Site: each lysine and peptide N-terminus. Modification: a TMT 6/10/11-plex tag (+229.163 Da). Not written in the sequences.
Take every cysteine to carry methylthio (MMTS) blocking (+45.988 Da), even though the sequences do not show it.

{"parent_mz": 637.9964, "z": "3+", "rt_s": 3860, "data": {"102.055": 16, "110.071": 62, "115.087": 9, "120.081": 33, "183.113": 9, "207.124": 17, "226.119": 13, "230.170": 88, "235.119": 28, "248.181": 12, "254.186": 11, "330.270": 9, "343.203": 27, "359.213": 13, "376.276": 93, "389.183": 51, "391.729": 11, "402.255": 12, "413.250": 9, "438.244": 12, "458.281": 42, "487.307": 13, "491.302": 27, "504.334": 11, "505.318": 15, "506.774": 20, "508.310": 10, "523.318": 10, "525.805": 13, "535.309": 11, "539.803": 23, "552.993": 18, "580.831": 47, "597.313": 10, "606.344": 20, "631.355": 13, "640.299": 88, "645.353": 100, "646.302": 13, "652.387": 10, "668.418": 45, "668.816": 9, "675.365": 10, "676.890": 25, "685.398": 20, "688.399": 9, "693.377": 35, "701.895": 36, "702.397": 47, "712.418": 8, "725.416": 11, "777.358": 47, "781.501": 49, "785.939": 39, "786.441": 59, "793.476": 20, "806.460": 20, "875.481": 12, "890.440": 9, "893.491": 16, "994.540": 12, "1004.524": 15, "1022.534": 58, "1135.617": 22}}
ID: GTFASLSELHCDK
Confidence: 99%
Elemental formula: C77[13C]8H136N18[15N]2O25S2 | Calculated mass: 1910.9636 Da | Share of listed intensity explained: 44% | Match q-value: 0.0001 | Residues whose order the peaks leave open: G1-F3
Assignments: y1 at 376.276 | y2 at 491.302 | y3 at 640.299 | y4 at 777.358 | y4++ at 389.183 | y5 at 890.440 | b3 at 535.309 | b4 at 606.344 | b5 at 693.377 | b6 at 806.460 | b7 at 893.491 | b8 at 1022.534 | b9 at 1135.617 | b5-H2O at 675.365 | b7-H2O at 875.481 | b8-H2O at 1004.524 | a8 at 994.540 | imm E at 102.055 | imm H at 110.071 | imm F at 120.081 | whole tag at 230.170

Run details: Sample species: Mus musculus. Sample details: strain: C57BL/6J; material: quadriceps muscle; extract: TiO2 phosphopeptide enrichment (acetyl-lysine flow-through); sex: male; mixed groups: young, aged, aged + Corylin, pooled reference. Digestion was done with trypsin. MS/MS acquired on Orbitrap Fusion Lumos.